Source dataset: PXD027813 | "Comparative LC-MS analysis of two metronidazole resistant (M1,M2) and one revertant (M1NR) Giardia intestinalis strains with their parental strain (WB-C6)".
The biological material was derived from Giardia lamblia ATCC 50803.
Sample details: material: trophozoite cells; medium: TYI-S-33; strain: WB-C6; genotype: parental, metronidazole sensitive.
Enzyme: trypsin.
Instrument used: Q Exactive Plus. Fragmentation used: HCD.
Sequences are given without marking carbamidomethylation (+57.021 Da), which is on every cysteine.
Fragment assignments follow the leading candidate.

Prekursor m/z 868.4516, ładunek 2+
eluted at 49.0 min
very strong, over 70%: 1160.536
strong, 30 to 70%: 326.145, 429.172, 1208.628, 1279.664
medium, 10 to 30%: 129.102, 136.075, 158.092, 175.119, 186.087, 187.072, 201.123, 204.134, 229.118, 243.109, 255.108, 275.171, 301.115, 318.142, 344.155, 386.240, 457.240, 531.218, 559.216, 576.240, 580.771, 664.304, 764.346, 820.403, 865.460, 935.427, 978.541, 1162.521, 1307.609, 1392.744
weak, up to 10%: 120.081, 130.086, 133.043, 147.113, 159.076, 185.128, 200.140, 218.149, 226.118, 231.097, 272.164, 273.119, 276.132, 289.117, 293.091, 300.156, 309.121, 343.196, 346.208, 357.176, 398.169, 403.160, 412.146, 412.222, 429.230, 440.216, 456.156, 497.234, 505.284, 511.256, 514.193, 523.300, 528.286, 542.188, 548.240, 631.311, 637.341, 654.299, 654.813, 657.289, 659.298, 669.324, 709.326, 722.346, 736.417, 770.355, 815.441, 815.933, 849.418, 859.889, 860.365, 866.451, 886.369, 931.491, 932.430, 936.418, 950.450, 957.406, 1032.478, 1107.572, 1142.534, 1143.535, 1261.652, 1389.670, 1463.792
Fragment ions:
129.10	y_1-18
130.09	y_1-17
147.11	y_1
158.09	a_2
186.09	b_2
200.14	y_2-18
201.12	y_2-17
218.15	y_2
255.11	b_3-18
272.16	y_3-17
273.12	b_3
326.15	b_4-18
343.20	int(ASAI)
344.16	b_4
386.24	y_4
440.22	b_5-17
457.24	b_5
511.26	b_6-17
523.30	y_5
528.29	b_6
637.34	y_6
736.42	y_7
865.46	y_8
978.54	y_9
1107.57	y_10
1208.63	y_11
1261.65	y_12-18
1279.66	y_12
1392.74	y_13
1463.79	y_14
Candidate: NASAIATEIEVNHPAAK
ID confidence: 99%
Mods: none
Elemental formula: C74H122N22O26
Theoretical neutral mass: 1734.8901 Da
Cleavages seen: 14 of 16
Measured neutral mass: 1734.889 Da
Order not shown by the fragments: N1-A2, P14-A15